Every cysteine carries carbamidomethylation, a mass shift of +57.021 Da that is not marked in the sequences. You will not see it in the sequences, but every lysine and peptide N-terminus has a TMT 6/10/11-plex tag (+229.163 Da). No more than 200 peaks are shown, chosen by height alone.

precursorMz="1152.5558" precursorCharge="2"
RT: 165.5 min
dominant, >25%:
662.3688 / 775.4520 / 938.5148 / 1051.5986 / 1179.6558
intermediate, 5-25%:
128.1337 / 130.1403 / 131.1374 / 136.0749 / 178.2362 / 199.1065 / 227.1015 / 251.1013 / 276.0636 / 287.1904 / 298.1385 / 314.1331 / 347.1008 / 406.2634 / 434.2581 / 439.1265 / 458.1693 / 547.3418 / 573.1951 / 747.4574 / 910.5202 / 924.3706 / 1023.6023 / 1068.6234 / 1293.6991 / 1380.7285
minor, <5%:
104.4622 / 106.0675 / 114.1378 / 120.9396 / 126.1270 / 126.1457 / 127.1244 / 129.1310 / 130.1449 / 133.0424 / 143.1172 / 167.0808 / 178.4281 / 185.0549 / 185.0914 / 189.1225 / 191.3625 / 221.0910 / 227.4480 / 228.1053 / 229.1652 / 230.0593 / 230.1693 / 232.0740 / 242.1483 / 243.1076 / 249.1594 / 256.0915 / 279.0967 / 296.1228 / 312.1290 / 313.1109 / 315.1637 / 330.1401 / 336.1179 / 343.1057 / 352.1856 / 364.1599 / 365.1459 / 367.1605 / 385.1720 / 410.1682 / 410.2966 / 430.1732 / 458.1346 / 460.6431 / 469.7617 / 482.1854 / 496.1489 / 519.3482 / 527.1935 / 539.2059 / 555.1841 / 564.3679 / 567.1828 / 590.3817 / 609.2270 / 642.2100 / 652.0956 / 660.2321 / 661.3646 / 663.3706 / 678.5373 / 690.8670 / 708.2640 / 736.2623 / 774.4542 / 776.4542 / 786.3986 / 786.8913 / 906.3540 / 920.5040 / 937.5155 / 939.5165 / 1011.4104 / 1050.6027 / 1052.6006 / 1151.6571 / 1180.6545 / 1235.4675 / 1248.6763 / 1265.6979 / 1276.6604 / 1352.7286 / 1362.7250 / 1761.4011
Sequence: GFLDLYLQNSPEACDYGL [99%]
Molecular formula: C101[13C]4H155N22[15N]O33S | Calculated monoisotopic mass: 2303.0983 Da | Intensity explained: 86% | Neutral mass: 2303.097 Da
Marked peaks: 662.3688 [b4], 938.5148 [b6], 775.4520 [b5], 1051.5986 [b7], 1179.6558 [b8], 573.1951 [int PEACD], 910.5202 [a6], 1293.6991 [b9], 227.1015 [int PE], 276.0636 [int CD], 298.1385 [int PEA], 136.0749 [Imm-Y], 434.2581 [b2], 547.3418 [b3], 347.1008 [int ACD], 1380.7285 [b10], 251.1013 [int DY-CO], 1023.6023 [a7], 439.1265 [int CDY], 199.1065 [int PE-CO], 130.1403 [reporter], 287.1904 [b1], 747.4574 [a5], 406.2634 [a2], 458.1693 [int PEAC], 131.1374 [reporter], 924.3706 [y8], 128.1337 [reporter], 314.1331 [int SPE], 230.1693 [intact tag], 126.1270 [reporter], 352.1856 [y3], 939.5165 [b6 13C], 1362.7250 [b10-H2O], 221.0910 [int YG], 519.3482 [a3], 776.4542 [b5 13C], 279.0967 [int DY], 663.3706 [b4 13C], 336.1179 [int DYG], 1151.6571 [a8], 129.1310 [reporter], 133.0424 [Imm-C(cam)], 232.0740 [int AC], 243.1076 [int QN], 1265.6979 [a9], 385.1720 [int SPEA], 1052.6006 [b7 13C], 736.2623 [int PEACDY], 1352.7286 [a10], 296.1228 [int SPE-H2O], 920.5040 [b6-H2O], 167.0808 [int SP-H2O], 185.0914 [int SP], 906.3540 [y8-H2O], 496.1489 [int CDYG], 609.2270 [y5-H2O], 242.1483 [int LQ], 1180.6545 [b8 13C], 1011.4104 [y9], 312.1290 [int QNS-H2O], 127.1244 [reporter], 228.1053 [int PE 13C], 330.1401 [int QNS], 189.1225 [y2], 130.1449 [reporter]

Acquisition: The sample originates from Felis catus. The sample: material: kidney cortex. Digested with trypsin. Acquired on Orbitrap Fusion Lumos.